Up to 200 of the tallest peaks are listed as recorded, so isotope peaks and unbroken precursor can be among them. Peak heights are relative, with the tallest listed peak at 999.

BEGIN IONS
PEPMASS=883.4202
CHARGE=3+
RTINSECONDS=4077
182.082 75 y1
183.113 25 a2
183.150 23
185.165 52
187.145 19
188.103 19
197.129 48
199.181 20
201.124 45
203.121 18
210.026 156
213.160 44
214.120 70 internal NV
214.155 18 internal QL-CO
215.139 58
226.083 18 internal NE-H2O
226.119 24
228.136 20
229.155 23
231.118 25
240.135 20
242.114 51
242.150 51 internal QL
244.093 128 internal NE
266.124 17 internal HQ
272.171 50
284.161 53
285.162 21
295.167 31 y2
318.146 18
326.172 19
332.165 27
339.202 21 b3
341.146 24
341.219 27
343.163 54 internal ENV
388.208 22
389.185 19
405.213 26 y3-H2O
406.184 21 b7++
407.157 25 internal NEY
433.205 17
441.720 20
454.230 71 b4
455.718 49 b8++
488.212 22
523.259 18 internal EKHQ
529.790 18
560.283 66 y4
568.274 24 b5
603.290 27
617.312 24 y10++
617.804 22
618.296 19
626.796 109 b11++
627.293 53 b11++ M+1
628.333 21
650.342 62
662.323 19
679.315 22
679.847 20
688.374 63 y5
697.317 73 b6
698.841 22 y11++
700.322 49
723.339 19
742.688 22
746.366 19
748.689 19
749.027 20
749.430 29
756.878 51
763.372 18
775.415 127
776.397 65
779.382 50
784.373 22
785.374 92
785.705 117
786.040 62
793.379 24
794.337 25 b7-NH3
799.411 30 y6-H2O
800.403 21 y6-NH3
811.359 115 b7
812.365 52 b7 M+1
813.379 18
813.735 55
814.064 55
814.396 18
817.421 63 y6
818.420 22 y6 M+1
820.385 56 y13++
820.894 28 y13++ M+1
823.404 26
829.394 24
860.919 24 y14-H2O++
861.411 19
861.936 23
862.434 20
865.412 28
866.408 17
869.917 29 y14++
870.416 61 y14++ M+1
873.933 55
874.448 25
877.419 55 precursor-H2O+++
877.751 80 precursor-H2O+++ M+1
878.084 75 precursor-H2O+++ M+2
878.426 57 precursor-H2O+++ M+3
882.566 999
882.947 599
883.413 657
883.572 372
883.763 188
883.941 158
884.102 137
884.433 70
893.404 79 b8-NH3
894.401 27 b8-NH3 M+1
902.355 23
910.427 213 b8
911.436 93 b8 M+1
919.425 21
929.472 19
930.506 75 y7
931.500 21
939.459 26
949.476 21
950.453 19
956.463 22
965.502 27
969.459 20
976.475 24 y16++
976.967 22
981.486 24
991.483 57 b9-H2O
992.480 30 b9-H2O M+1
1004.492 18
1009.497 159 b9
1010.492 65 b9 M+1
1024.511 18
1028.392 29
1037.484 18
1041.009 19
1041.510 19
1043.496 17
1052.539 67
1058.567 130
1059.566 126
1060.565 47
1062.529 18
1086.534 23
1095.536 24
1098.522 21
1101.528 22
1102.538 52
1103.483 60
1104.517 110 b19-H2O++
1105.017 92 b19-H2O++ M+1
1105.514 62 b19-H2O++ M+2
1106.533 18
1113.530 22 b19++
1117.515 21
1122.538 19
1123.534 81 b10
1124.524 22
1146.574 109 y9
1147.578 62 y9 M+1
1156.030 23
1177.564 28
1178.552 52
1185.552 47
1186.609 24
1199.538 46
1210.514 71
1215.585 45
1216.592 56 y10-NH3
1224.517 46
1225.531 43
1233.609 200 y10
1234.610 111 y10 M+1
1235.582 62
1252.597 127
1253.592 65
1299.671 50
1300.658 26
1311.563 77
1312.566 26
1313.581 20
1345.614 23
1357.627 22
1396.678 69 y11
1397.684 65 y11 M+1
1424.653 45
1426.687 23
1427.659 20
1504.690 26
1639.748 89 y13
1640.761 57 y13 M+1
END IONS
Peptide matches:
1. (-17.03)-QVKDNENVVNEYSSELEKHQLY, probability 0.99
Elemental formula: C115H174N30O42; Precursor mass error: -0.5 ppm; Explained intensity: 34%; Source protein: Fibrinogen beta chain (FGB, P02675); Taxon: Homo sapiens; Neutral mass: 2647.239 Da

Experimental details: The sample is from Homo sapiens. Conditions of this sample: material: lung tissue; clinical group: lung adenocarcinoma tumor; method: nanoLC-MS/MS, Q Exactive Plus, data-dependent, label-free. Dissociation method: HCD.